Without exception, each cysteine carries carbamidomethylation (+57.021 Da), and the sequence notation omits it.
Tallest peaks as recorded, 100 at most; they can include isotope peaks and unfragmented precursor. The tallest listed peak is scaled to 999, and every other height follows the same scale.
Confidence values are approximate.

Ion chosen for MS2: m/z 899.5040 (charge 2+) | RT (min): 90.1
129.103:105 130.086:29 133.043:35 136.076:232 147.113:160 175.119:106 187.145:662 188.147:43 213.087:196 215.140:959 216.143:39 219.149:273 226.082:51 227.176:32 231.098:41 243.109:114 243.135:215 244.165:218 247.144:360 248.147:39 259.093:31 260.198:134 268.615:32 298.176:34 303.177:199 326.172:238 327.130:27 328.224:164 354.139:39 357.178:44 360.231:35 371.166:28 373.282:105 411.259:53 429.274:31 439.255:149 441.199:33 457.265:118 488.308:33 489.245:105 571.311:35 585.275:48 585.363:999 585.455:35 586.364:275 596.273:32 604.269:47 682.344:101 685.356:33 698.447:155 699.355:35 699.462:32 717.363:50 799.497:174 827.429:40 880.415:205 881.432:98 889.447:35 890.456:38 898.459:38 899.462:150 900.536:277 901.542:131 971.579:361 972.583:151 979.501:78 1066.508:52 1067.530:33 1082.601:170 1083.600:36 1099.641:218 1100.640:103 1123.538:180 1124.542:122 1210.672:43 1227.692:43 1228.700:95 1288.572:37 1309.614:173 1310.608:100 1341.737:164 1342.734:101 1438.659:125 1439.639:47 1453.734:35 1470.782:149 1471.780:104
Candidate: TLIENQQATTLPDLLK (high)
Elemental formula: C79H136N20O27
Share of listed intensity explained: 61%
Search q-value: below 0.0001
Precursor neutral mass: 1796.993 Da
Order taken from the database: T1-L2, A8-T9
Ion assignments:
129.103 y1-H2O
130.086 y1-NH3
147.113 y1
187.145 a2
188.147 a2 M+1
213.087 internal PD
215.140 b2
216.143 b2 M+1
227.176 internal LI
243.109 internal NQ
243.135 internal IE
260.198 y2
326.172 internal LPD
328.224 b3
357.178 internal IEN
371.166 internal NQQ
373.282 y3
429.274 a4
439.255 b4-H2O
457.265 b4
488.308 y4
571.311 b5
585.363 y5
586.364 y5 M+1
682.344 b6-NH3
698.447 y6
799.497 y7
827.429 b7
881.432 b8-NH3
971.579 y9
972.583 y9 M+1
1099.641 y10
1100.640 y10 M+1
1210.672 y11-NH3
1227.692 y11
1341.737 y12
1342.734 y12 M+1
1470.782 y13
1471.780 y13 M+1

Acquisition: The specimen is from Paracoccus denitrificans PD1222. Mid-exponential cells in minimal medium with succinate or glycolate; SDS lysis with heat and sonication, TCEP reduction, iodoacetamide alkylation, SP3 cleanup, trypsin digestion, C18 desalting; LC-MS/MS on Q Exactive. Conditions of this sample: strain: PD1222; material: cells; time: mid-exponential phase; extract: SDS lysate, tryptic peptides (SP3). Proteolytic enzyme: trypsin. Spectra were acquired on Q Exactive.